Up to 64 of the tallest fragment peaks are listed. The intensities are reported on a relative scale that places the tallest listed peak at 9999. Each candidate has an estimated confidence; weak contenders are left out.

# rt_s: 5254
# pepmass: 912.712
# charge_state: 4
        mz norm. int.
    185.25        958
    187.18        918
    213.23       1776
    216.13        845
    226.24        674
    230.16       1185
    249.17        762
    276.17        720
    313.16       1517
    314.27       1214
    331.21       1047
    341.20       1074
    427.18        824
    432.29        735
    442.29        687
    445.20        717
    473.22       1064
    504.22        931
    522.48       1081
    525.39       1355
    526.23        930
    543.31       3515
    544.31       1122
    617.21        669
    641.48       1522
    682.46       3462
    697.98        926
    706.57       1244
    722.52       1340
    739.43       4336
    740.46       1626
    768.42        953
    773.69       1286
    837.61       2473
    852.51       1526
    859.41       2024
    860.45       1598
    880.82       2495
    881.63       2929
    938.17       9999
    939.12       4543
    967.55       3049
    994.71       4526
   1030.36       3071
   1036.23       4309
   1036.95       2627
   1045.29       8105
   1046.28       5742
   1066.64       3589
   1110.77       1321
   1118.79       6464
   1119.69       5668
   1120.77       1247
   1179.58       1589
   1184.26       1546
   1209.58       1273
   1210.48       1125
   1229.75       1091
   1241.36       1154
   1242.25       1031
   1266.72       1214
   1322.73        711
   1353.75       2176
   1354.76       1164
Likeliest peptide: IVTQTPQSPSQNMFTINSETGDIVTVAAGLDREK (99%)
Modifications: none
Elemental formula: C155H255N43O56S
Intensity explained: 43%
Protein's organism: Mus musculus
Measured neutral mass: 3646.819 Da
Order not fixed by the main ion series: I1-V2, T3-Q4, P6-Q7, S8-Q11, S18-T20, G21-V26, A27-D31, E33-K34
What each peak is:
a2 185.25
b2 213.23
y2 276.17
y3 432.29
b4 442.29
b5-H2O 525.39
b5 543.31
b5 isotope 544.31
b12 2+ 641.48
y14 2+ 722.52
b7 768.42
y16 2+ or b8-H2O 837.61
y8 859.41
y17 2+ 880.82
y18 2+ 938.17
y19 2+ 994.71
y29 3+ or y20-H2O 2+ 1036.23
y20 2+ 1045.29
y21 2+ 1118.79
y22 2+ 1184.26
y23 2+ 1241.36

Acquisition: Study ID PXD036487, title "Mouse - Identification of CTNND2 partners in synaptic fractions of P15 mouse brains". Source organism: Mus musculus. The study seeks binding partners of the synaptic protein CTNND2 (delta-catenin) in developing synapses. Synaptic membrane fractions from postnatal day 15 mouse brains were immunoprecipitated with an anti-CTNND2 antibody or control rabbit IgG, and the bound proteins were identified by LC-MS/MS. Recorded for this sample: strain: Swiss; material: brain synaptic membrane fraction; time: postnatal day 15. The proteins were cleaved with trypsin. Precursors were fragmented using HCD; instrument: Orbitrap Fusion. The fragment scans are low resolution (about ±0.5 m/z).